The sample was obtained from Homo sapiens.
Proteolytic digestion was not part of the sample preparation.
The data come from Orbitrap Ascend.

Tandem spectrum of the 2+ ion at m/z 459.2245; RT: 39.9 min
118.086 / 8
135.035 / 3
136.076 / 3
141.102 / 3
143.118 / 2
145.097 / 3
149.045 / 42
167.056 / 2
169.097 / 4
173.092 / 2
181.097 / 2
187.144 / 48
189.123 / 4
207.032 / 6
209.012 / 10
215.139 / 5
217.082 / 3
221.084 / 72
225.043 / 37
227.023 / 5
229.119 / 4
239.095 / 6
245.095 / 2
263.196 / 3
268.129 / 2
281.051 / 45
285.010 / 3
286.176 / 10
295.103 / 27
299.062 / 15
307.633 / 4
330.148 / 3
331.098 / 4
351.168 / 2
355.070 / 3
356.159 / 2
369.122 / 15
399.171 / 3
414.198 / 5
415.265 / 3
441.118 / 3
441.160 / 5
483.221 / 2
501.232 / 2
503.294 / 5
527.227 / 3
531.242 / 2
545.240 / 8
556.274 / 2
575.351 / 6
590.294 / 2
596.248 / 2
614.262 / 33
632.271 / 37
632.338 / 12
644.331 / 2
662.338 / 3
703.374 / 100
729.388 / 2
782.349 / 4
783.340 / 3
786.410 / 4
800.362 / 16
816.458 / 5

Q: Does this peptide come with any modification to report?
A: No modifications to list.

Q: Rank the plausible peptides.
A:
* MPTSQSPAV (prob. 0.99)

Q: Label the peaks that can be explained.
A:
118.086  y1
189.123  y2
286.176  y3
330.148  b3
399.171  b4-18
527.227  b5-18
545.240  b5
614.262  b6-18
632.271  b6
782.349  b8-18
783.340  b8-17
800.362  b8